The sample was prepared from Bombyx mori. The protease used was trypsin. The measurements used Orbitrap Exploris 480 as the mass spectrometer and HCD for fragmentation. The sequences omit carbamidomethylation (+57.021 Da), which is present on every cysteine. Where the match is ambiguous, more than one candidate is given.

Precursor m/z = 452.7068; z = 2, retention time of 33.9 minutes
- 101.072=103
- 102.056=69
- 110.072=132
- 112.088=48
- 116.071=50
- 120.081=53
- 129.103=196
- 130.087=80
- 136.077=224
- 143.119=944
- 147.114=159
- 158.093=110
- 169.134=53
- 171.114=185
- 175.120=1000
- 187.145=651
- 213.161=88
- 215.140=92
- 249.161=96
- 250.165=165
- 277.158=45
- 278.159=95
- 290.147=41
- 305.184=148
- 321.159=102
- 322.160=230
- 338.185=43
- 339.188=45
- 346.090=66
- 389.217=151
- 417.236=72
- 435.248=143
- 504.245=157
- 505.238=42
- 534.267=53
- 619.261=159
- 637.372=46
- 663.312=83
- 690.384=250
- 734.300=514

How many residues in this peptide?
Number of residues: 8.

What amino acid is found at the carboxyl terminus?
Arginine [R].

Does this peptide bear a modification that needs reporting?
No, there is none to report.

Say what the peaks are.
175.120 y1+ +R; 290.147 y2+ +D; 389.217 y3+ +V; 504.245 y4+ +D; 734.300 y6+ +DD; 171.114 b2+ +GL; 158.093 y1-NH3+; 143.119 a2+; 346.090 DDD internal; 112.088 Imm-R-NH3

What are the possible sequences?
GLDDDVDR (99%)

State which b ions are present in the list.
b2.

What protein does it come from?
BET1 homolog (732930, Q1HQ33), residues 60 to 67.

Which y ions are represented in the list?
y1, y2, y3, y4 and y6.